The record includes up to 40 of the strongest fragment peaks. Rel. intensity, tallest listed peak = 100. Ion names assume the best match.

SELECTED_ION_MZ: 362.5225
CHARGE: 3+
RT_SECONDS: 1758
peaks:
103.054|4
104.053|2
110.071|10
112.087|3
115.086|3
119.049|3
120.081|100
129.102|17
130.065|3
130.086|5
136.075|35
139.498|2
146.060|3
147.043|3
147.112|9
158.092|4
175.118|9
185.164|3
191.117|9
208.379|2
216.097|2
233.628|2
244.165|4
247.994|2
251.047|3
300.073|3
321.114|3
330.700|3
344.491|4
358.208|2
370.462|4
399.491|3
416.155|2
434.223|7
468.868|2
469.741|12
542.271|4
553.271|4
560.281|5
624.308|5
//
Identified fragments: 175.118 -> y1 +R; 553.271 -> y5; 624.308 -> y6 +A; 434.223 -> y8^2+ +SR; 469.741 -> y9^2+ +A; 158.092 -> y1-NH3; 191.117 -> a2; 112.087 -> imm. R-NH3; 120.081 -> imm. F; 136.075 -> imm. Y
Sequence: FASRAGGYTR - 99%
Modifications: none
Elemental formula: C47H72N16O14
Explained intensity: 62%
Backbone bonds with an ion: 5 of 9
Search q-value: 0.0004
Order not shown by the fragments: S3-R4, G6-T9

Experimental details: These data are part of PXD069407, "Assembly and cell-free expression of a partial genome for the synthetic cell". Recorded for this sample: material: cell-free expression reaction (PURE system); time: 16 h at 37 °C; extract: tryptic digest. Digestion of the proteins employed trypsin. Spectra were acquired on Q Exactive.